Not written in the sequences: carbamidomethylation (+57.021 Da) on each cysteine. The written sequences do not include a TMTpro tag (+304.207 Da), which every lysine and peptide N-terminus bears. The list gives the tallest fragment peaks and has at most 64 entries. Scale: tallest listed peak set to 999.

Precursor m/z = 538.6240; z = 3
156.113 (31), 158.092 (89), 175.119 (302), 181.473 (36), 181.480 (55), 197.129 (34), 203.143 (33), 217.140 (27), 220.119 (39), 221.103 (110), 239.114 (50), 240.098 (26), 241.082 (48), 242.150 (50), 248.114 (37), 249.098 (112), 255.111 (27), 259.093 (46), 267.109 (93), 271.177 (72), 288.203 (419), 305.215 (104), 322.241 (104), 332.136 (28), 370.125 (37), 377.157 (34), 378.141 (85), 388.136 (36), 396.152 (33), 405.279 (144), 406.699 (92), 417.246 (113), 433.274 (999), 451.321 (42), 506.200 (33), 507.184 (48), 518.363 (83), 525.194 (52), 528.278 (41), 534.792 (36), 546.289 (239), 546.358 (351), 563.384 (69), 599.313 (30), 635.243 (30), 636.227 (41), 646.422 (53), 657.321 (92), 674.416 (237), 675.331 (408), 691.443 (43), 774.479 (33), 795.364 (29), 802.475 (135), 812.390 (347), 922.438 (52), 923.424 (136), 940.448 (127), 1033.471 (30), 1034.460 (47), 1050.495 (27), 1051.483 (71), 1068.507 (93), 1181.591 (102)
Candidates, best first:
* QLQQHEEELR - confident, 99%
Calculated monoisotopic mass: 1612.8494 Da; Bond coverage: 9 of 9; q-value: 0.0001; Precursor neutral mass: 1612.850 Da
Peak assignments: 175.119 [y1] | 288.203 [y2] | 417.246 [y3] | 546.289 [y4] | 675.331 [y5] | 812.390 [y6] | 406.699 [y6++] | 940.448 [y7] | 1068.507 [y8] | 1181.591 [y9] | 433.274 [b1] | 546.358 [b2] | 674.416 [b3] | 802.475 [b4] | 534.792 [b6++] | 599.313 [b7++] | 158.092 [y1-NH3] | 271.177 [y2-NH3] | 528.278 [y4-H2O] | 657.321 [y5-H2O] | 795.364 [y6-NH3] | 922.438 [y7-H2O] | 923.424 [y7-NH3] | 1050.495 [y8-H2O] | 1051.483 [y8-NH3] | 405.279 [a1] | 518.363 [a2] | 646.422 [a3] | 774.479 [a4] | 239.114 [int. HE-CO] | 241.082 [int. EE-H2O] | 242.150 [int. LQ] | 249.098 [int. HE-H2O] | 259.093 [int. EE] | 267.109 [int. HE] | 370.125 [int. EEE-H2O] | 378.141 [int. HEE-H2O] | 388.136 [int. EEE] | 396.152 [int. HEE] | 525.194 [int. HEEE] | 305.215 [intact tag]

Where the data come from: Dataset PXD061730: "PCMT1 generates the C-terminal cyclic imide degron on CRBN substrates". Organisms in this study: Homo sapiens and Mus musculus. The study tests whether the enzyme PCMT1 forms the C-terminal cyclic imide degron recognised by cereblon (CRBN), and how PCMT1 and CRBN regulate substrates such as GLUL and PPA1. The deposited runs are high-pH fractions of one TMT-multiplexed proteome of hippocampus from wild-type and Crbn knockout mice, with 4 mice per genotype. Sample details: run type: fraction series; material: hippocampus; tmt channels: wild type and Crbn knockout mice (4 each); fraction: 7. Digestion: trypsin. Acquisition: HCD on Orbitrap Eclipse.